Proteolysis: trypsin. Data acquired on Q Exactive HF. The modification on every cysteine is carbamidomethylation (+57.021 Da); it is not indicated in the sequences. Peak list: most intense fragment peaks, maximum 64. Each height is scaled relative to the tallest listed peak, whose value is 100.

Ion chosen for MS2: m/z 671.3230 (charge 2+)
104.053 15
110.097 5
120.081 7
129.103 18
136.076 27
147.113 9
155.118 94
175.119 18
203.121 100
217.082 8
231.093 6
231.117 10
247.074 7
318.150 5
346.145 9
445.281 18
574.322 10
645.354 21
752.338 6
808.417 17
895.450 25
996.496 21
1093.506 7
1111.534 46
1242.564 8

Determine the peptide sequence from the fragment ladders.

Precursor neutral mass is 1340.631 Da (m/z 671.3230, charge state 2+).

Series: y; read from: C-terminus; start: water plus a proton (19.018):
y1 147.113: +128.095 = K
y? 445.281: +298.168 = an unassigned stretch
y? 574.322: +129.041 = E
y? 645.354: +71.032 = A
y? 808.417: +163.063 = Y
y? 895.450: +87.033 = S
y? 996.496: +101.046 = T
y? 1111.534: +115.038 = D
y? 1242.564: +131.030 = M
Delta (MH+ - last y): 99.07 = V

b ions: N-terminus first, starting mass one proton (1.007):
b2 231.117: +230.110 = possibly E + T, or M + V (order not shown)
b3 346.145: +115.028 = D

What the steps support is VMDTSYAE(298.168 Da)K; they leave the rest open.

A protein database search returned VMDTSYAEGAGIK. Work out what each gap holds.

- GAGI: calculated 298.164, observed 298.168
Total: 1340.628 Da calculated, 1340.631 Da from the precursor.

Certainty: very high
Peak annotations: 203.12 is a2; 1111.53 is y11; 136.08 is imm Y; 895.45 is y9; 996.50 is y10; 645.35 is y7; 445.28 is y5; 129.10 is y1-H2O; 808.42 is y8; 104.05 is imm M; 231.12 is b2; 574.32 is y6; 147.11 is y1; 346.15 is b3; 217.08 is internal-DT; 1242.56 is y12; 1093.51 is y11-H2O; 247.07 is internal-MD; 318.15 is a3